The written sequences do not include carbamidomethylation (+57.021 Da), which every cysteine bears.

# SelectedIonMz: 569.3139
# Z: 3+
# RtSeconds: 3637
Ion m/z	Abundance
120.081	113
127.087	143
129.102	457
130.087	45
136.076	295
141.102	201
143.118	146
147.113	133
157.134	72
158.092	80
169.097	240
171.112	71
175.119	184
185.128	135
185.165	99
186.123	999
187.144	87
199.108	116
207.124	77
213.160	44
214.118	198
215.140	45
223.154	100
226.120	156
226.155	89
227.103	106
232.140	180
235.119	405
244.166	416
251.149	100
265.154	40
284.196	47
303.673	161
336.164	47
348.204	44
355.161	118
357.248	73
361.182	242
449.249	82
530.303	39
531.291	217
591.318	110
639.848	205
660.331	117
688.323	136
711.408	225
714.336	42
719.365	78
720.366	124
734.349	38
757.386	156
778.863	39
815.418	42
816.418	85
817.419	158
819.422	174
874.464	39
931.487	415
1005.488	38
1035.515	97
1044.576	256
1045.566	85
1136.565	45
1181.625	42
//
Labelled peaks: y1 +K (147.113), y2 +P (244.166), y3 +L (357.248), y6 +PEQ (711.408), y7 +Y (874.464), y8 +G (931.487), y9 +I (1044.576), y10 +H (1181.625), y10++ (591.318), y11++ +P (639.848), b2 +NV (214.118), y1-H2O (129.102), y1-NH3 (130.087), y2-H2O (226.155), a2 (186.123), int TPH (336.164), int PHI (348.204), int PEQ (355.161), int ITPH (449.249), immonium Y (136.076)
Match: NVITPHIGYPEQLPK
Posterior probability: 0.99
Mods: none | Precursor error: -0.0 ppm | Share of listed intensity explained: 46% | Cleavages seen: 10 of 14 | Measured neutral mass: 1704.920 Da | Termini: one end was not made by the enzyme | Residues whose order the peaks leave open: N1-V2, I3-T4, P10-Q12

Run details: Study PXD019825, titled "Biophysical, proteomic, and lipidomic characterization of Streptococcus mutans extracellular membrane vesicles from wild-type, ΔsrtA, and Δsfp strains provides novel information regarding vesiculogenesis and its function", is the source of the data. Species: Streptococcus mutans serotype C. Sample details: material: cytoplasmic membrane; medium: Terleckyj defined medium; genotype: wild type. Protease for the digest: trypsin. Instrument for these spectra: Q Exactive HF.